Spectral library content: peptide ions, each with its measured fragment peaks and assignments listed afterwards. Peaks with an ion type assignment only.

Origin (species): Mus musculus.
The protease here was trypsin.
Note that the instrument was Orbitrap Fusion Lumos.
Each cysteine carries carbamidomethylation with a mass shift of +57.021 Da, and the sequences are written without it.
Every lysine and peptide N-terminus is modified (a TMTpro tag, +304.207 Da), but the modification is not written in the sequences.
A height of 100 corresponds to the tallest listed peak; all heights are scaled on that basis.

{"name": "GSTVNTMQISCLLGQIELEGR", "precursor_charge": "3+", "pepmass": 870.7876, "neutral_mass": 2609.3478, "mz_array": [175.1187, 232.1400, 305.2142, 550.3156, 649.3846, 763.4270, 846.4623, 864.4742, 901.4731, 995.5138, 1014.5563, 1123.5750, 1374.7008], "intensity_array": [61, 44, 62, 39, 81, 72, 30, 99, 100, 31, 39, 32, 61], "ion": ["y1+", "y2+", "whole tag", "b3+", "b4+", "b5+", "b6-H2O+", "b6+", "y8+", "b7+", "y9+", "b8+", "y12+"]}
Reliability: near certain, 99%